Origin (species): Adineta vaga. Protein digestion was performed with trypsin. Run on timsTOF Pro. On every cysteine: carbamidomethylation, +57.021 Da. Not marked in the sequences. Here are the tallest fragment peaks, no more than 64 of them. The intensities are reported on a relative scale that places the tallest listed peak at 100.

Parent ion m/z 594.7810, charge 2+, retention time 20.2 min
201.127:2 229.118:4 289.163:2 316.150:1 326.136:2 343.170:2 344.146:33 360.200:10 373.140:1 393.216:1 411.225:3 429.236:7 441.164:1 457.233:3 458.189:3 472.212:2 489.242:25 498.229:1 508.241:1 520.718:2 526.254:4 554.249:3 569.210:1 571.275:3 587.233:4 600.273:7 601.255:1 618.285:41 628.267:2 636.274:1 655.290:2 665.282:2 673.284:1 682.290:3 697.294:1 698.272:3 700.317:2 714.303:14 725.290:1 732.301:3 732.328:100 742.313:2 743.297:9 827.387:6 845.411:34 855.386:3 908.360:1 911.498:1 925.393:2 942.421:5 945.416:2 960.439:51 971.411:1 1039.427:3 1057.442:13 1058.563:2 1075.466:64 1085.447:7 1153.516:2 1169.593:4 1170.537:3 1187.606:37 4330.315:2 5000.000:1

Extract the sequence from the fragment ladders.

Precursor: m/z 594.7810; charge: 2+; neutral mass: 1187.547 Da.

y ladder as read from the C-terminus, with water plus a proton (19.018) as the base:
y2 289.163: +270.145 = a mass that would fit N + R
y3 360.200: +71.037 = A
y4 489.242: +129.042 = E
y5 618.285: +129.043 = E
y6 732.328: +114.043 = N
y7 845.411: +113.083 = L/I
y8 960.439: +115.028 = D
y9 1075.466: +115.027 = D
From the last y ion up to MH+: 113.09 = L/I

b series, reading in from the N-terminus, initial value a proton (1.007):
b2 229.118: +228.111 = a mass that would fit D + L/I, or E + V, or M + P
b3 344.146: +115.028 = D
b4 457.233: +113.087 = L/I
b5 571.275: +114.042 = N
b6 700.317: +129.042 = E

So far the sequence reads LDDLNEEA[gap 270.145], with masses in place of the unread parts. L = Leu or Ile.

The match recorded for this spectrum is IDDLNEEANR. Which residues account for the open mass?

270.145 Da is NR, whose residues add up to 270.144.
Peptide mass: 1187.542 Da (calculated).

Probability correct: 99%
Peaks accounted for:
- b2, 229.118
- y2, 289.163
- a3, 316.150
- b3-H2O, 326.136
- y3-NH3, 343.170
- b3, 344.146
- y3, 360.200
- a4, 429.236
- b4, 457.233
- DDLN internal, 458.189
- y4-NH3, 472.212
- y4, 489.242
- b5-NH3, 554.249
- b5, 571.275
- y5-H2O, 600.273
- y5-NH3, 601.255
- y5, 618.285
- b6, 700.317
- y6, 732.328
- y7, 845.411
- y8-H2O, 942.421
- y8, 960.439
- y9, 1075.466